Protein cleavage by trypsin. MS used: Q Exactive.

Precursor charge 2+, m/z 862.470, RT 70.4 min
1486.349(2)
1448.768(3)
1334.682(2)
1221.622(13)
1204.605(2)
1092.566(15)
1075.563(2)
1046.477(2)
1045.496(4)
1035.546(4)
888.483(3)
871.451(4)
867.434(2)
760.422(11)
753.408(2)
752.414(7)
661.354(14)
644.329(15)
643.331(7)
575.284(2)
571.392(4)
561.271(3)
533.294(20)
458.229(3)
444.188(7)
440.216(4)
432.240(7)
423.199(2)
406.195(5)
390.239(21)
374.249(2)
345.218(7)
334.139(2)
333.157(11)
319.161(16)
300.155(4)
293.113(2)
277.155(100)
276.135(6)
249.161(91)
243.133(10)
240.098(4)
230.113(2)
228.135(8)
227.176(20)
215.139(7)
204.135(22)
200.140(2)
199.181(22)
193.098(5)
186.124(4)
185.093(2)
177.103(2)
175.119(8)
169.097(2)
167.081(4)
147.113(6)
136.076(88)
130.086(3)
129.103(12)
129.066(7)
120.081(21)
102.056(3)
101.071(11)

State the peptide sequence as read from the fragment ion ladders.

The uncharged mass of the precursor at m/z 862.470 (2+) is 1722.925 Da.

Reading from the C-terminal end, the y series starts at water plus a proton (19.018):
y1 147.113: +128.095 = K
y2 204.135: +57.022 = G
y3 319.161: +115.026 = D
y5 533.294: +214.133 = a mass that would fit L/I + T
y6 661.354: +128.060 = Q
y7 760.422: +99.068 = V
y8 888.483: +128.061 = Q
y9 1035.546: +147.063 = F
y10 1092.566: +57.020 = G
y11 1221.622: +129.056 = E
From the final y ion to the full peptide (MH+): 502.31 = an unread stretch

b ladder, read from the N-terminal end, beginning with a proton (1.007):
b2 277.155: +276.148 = a mass that would fit L/I + Y
b3 390.239: +113.084 = L/I

b 390.239 plus y 1221.622 differs from the neutral mass plus two protons by 113.08 = L/I

So far the sequence reads [276.148]LLEGFQVQ[214.133]DGK, with masses in place of the unread parts. Each L may be isoleucine.

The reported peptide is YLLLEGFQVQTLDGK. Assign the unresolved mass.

The gap of 276.148 is YL, calculated 276.147.
The gap of 214.133 is TL, calculated 214.132.
Calculated mass 1722.919 Da; observed 1722.925 Da.

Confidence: firm, 99%
Assignments:
- 101.07: imm. Q
- 102.06: imm. E
- 120.08: imm. F
- 129.10: y1-H2O
- 130.09: y1-NH3
- 136.08: imm. Y
- 147.11: y1
- 186.12: y2-H2O
- 199.18: internal LL-CO
- 200.14: internal QV-CO
- 204.14: y2
- 215.14: internal TL
- 227.18: internal LL
- 228.14: internal QV
- 230.11: internal QT
- 243.13: internal LE
- 249.16: a2
- 276.14: internal FQ
- 277.16: b2
- 300.16: internal LEG
- 319.16: y3
- 333.16: internal GFQ
- 334.14: internal EGF
- 390.24: b3
- 458.23: internal QTLD
- 533.29: y5
- 644.33: y6-NH3
- 661.35: y6
- 760.42: y7
- 871.45: y8-NH3
- 888.48: y8
- 1035.55: y9
- 1092.57: y10
- 1221.62: y11